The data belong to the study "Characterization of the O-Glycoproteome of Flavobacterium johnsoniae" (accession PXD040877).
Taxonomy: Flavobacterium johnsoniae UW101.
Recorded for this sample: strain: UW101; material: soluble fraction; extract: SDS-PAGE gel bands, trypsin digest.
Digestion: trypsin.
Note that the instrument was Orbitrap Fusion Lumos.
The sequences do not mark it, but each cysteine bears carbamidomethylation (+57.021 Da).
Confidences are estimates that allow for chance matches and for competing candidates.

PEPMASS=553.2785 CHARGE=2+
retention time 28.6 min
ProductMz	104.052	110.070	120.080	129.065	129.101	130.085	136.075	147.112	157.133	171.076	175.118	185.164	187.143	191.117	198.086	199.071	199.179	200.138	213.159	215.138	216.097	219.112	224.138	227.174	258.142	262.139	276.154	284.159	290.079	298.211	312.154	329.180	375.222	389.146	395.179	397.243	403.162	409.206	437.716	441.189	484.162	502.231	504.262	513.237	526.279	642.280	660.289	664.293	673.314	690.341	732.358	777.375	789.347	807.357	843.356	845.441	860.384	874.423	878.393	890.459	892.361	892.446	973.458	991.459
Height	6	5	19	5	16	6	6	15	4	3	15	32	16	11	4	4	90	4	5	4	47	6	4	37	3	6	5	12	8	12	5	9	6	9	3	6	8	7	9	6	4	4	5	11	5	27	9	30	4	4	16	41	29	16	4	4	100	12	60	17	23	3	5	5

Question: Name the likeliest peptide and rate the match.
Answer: TNIICEVEK (confident, 99%)

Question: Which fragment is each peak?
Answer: 216.097 (b2); 777.375 (y6); 664.293 (y5); 890.459 (y7); 129.101 (y1-H2O); 147.112 (y1); 329.180 (b3); 389.146 (internal-CEV); 403.162 (internal-ICE); 130.085 (y1-NH3); 375.222 (y3); 276.154 (y2); 504.262 (y4); 312.154 (b3-NH3); 502.231 (internal-ICEV); 199.071 (b2-NH3); 198.086 (b2-H2O); 258.142 (y2-H2O)

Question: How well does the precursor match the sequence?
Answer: -5.5 ppm, based on a calculated m/z of 553.2815.

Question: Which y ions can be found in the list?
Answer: y1, y2, y3, y4, y5, y6 and y7.

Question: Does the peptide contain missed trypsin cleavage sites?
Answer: Zero missed sites.